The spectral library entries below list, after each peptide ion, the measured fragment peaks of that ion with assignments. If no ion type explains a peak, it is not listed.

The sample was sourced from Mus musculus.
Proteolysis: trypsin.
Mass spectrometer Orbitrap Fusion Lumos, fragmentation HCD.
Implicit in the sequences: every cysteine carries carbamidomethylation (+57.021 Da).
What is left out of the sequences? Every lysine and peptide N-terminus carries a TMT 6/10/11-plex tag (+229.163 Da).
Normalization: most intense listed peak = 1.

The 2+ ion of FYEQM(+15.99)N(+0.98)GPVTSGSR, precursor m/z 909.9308
175.119: 0.04 <y1+>
230.170: 0.18 <tag ion>
349.244: 0.08 <a1+>
377.239: 0.14 <b1+>
406.205: 0.04 <y4+>
490.226: 0.04 <y5-NH3+>
512.307: 0.07 <a2+>
540.302: 0.10 <b2+>
641.349: 0.05 <a3+>
669.344: 0.14 <b3+>
742.384: 0.07 <y8-H2O+>
743.368: 0.05 <y8-NH3+>
760.395: 1.00 <y8+>
769.409: 0.07 <a4+>
797.403: 0.13 <b4+>
857.412: 0.04 <y9-H2O+>
875.421: 0.08 <y9+>
877.931: 0.33 <parent-CH4SO++>
880.440: 0.06 <b5-CH4SO+>
995.467: 0.31 <b6-CH4SO+>
1052.489: 0.07 <b7-CH4SO+>
1059.464: 0.03 <b6+>
1086.516: 0.03 <y11-CH4SO+>
1215.559: 0.03 <y12-CH4SO+>
1378.622: 0.04 <y13-CH4SO+>
How sure: confident, 98%